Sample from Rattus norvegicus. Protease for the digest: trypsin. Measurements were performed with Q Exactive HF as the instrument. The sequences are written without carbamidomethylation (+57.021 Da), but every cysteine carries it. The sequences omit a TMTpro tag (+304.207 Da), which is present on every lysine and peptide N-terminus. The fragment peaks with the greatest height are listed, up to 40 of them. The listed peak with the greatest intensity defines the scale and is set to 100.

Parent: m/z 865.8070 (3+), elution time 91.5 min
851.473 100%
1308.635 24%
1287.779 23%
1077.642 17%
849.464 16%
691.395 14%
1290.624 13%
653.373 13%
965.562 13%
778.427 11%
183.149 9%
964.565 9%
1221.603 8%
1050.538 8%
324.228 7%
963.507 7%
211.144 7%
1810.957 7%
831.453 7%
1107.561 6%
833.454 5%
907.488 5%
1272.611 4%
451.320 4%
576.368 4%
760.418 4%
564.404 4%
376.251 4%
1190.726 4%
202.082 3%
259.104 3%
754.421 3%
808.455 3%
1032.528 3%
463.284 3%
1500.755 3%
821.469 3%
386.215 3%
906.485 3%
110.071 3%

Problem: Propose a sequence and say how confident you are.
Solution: {"ASLDSAGGSGNSPILLPTPAVGGPR": 0.99}

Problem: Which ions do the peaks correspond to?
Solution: {"851.473": "y9", "1308.635": "b12", "1287.779": "y13", "1077.642": "y11", "849.464": "b6", "691.395": "b4", "1290.624": "b12-18", "653.373": "y7", "778.427": "b5", "183.149": "PI-28 internal", "964.565": "y10", "1221.603": "b11", "1050.538": "b9", "324.228": "PIL internal", "963.507": "b8", "211.144": "PI internal", "831.453": "b6-18", "1107.561": "b10", "576.368": "b3", "760.418": "b5-18", "376.251": "b1", "1190.726": "y12", "202.082": "NS internal", "259.104": "SGN internal", "754.421": "y8", "1032.528": "b9-18", "463.284": "b2", "1500.755": "b14-18", "821.469": "a6", "386.215": "y4", "906.485": "b7"}

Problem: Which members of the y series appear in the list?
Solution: y4, y7, y8, y9, y10, y11, y12 and y13.

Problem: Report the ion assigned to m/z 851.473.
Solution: mz=851.473; ion=y9; description=the last 9 residues (PTPAVGGPR), charge 1+